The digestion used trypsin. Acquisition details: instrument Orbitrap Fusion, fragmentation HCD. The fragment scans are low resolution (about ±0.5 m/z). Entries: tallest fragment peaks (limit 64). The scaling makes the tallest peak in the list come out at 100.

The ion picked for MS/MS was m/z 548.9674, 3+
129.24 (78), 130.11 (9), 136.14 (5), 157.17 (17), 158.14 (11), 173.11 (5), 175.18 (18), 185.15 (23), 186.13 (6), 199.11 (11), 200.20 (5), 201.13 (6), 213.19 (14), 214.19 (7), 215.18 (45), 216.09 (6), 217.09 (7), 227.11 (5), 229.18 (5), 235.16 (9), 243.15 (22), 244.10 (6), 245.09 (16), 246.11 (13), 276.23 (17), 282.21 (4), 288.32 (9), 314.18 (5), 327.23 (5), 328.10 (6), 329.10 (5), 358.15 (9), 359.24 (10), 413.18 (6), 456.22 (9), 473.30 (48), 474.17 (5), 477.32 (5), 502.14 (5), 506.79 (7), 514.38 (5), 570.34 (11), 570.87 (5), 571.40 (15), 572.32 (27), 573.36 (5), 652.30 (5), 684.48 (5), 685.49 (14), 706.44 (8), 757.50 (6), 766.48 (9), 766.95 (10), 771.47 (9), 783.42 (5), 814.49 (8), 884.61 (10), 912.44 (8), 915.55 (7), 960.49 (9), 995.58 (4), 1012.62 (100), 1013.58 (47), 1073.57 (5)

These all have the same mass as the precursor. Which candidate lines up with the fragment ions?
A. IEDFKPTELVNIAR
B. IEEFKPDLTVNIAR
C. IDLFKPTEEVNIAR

The peptide is IEDFKPTELVNIAR (A). b and y ions matched to peaks: 16 for A, 8 for B and 11 for C.

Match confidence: 0.99
Assigned peaks: [(157.17, "y1-H2O"), (175.18, "y1"), (215.18, "a2"), (229.18, "y2-NH3"), (243.15, "b2"), (358.15, "b3"), (359.24, "y3"), (456.22, "y4-NH3"), (473.30, "y4"), (474.17, "y4 isotope"), (506.79, "y9 2+"), (570.87, "y10 2+"), (572.32, "y5"), (573.36, "y5 isotope"), (685.49, "y6"), (757.50, "y13-H2O 2+"), (766.48, "y13 2+"), (814.49, "y7"), (915.55, "y8"), (960.49, "b8"), (995.58, "y9-NH3"), (1012.62, "y9"), (1013.58, "y9 isotope"), (1073.57, "b9")]